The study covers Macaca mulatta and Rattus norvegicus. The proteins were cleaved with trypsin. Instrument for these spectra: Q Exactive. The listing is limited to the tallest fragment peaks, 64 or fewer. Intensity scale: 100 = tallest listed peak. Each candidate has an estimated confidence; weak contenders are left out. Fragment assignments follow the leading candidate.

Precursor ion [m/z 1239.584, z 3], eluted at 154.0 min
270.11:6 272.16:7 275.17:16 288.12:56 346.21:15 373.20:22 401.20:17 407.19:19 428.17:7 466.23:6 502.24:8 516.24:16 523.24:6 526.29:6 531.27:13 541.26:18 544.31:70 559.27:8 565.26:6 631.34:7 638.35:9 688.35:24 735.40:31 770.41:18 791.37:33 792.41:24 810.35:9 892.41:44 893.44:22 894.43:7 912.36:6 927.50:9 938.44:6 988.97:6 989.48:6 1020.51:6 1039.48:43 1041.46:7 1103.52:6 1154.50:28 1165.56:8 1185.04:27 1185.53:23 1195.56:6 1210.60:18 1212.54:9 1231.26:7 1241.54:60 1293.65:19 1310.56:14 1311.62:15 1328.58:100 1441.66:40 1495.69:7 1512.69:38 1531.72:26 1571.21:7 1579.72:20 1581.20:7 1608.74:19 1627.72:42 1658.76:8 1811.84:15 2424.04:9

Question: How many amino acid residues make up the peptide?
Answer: 38 amino acid residues.

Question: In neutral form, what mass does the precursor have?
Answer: 3715.730 Da, from (m/z − 1.00728) × 3.

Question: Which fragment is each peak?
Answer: 275.17 [y3 +AGK], 346.21 [y4 +A], 544.31 [y6 +PT], 631.34 [y7 +S], 688.35 [y8 +G], 791.37 [y9 +C], 892.41 [y10 +T], 1039.48 [y11 +F], 1154.50 [y12 +D], 1241.54 [y13 +S], 1328.58 [y14 +S], 1441.66 [y15 +L], 1512.69 [y16 +A], 1627.72 [y17 +D], 1811.84 [y19 +AI], 2424.04 [y25], 1212.54 [y25 2+], 1579.72 [y32 2+], 1658.76 [y34 2+ +TG], 288.12 [b3 +TEG], 401.20 [b4 +I], 502.24 [b5 +T], 559.27 [b6 +G], 1165.56 [b12], 1293.65 [b13 +K], 988.97 [b20 2+], 526.29 [y6-H2O], 1310.56 [y14-H2O], 1495.69 [y16-NH3], 1571.21 [y32-NH3 2+], 270.11 [b3-H2O], 541.26 [b6-H2O], 373.20 [a4], 272.16 [internal GIT], 407.19 [internal PPPD], 638.35 [internal PPDSLK]

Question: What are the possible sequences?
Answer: TEGITGPPPDSLKPMGPDDAIDALSSDFTCGSPTAAGK
Reliability: 0.99

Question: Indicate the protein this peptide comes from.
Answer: Calpastatin (CAST, F6WXA7, Macaca mulatta), residues 304 to 341; it is shared, with other genes numbering 1.

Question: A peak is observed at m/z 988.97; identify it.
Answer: What appears at m/z 988.97 is b20 2+, namely the first 20 residues (TEGITGPPPDSLKPMGPDDA), charge 2+.